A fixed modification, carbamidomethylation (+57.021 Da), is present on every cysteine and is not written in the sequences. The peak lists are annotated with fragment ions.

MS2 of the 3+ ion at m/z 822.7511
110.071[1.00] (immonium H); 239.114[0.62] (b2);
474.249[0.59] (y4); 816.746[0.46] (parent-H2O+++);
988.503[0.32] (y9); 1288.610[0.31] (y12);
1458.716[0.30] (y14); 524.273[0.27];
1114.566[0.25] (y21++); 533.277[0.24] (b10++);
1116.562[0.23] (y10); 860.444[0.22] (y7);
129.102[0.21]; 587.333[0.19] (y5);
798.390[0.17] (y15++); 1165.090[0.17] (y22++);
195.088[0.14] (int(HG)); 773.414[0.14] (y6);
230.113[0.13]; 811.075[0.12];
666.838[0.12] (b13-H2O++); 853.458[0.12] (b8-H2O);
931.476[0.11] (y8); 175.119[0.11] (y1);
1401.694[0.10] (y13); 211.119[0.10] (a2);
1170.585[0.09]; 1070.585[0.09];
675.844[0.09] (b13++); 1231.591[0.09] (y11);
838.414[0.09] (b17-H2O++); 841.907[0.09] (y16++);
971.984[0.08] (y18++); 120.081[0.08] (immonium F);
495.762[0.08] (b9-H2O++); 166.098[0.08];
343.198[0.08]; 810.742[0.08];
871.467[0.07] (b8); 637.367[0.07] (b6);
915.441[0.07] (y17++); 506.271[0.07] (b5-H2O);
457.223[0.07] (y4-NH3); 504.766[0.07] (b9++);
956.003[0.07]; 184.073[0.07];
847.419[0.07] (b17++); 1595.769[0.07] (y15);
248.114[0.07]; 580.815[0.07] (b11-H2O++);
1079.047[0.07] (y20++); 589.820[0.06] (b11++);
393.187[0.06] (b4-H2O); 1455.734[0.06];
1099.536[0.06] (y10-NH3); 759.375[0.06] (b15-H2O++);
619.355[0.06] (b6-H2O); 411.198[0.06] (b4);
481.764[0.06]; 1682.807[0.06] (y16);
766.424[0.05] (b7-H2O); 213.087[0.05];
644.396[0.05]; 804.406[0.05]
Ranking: {"HTATIIFSHGLGDQGASWLPMAR": "almost certain"}
PTMs: none | Elemental formula: C110H168N32O31S | Mass error: +1.7 ppm | Matched intensity: 83% | From protein: Acyl-protein thioesterase 1 (A0A0F7SFF5) | Position in protein: 15-37 | Organism: Phaffia rhodozyma | Precursor neutral mass: 2465.231 Da

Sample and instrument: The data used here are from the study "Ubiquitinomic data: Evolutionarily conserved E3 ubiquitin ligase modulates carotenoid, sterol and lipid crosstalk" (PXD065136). Organism: Phaffia rhodozyma. Sample conditions: strain: CBS 6938; material: cells; time: 12 h culture; extract: K-ε-GG ubiquitin remnant peptide enrichment. Proteolysis: trypsin. Mass spectrometer: Q Exactive HF-X. Fragmentation method: HCD.